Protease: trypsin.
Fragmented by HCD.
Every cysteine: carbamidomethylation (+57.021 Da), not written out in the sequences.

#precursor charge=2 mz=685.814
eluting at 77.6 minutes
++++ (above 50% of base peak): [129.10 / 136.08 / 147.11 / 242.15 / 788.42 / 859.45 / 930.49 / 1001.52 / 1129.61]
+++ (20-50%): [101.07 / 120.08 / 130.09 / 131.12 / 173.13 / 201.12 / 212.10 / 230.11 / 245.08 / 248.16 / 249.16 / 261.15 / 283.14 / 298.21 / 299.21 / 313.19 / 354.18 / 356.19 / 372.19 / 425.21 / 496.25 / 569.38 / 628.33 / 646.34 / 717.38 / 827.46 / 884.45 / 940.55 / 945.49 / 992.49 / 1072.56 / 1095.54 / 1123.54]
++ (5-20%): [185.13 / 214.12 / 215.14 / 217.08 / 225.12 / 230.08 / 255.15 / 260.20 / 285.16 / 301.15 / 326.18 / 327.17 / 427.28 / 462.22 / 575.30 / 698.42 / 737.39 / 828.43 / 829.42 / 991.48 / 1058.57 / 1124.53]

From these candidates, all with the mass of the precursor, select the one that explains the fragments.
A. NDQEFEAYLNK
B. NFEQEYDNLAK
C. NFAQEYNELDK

A, sequence NDQEFEAYLNK. Totals of matched b and y ions: 5 for A, 1 for B and 1 for C.

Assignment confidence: confident
Annotated peaks:
101.07  imm Q
120.08  imm F
129.10  y1-H2O
130.09  y1-NH3
136.08  imm Y
147.11  y1
230.08  b2
261.15  y2
737.39  y6
884.45  y7
1123.54  y9-H2O
1124.53  y9-NH3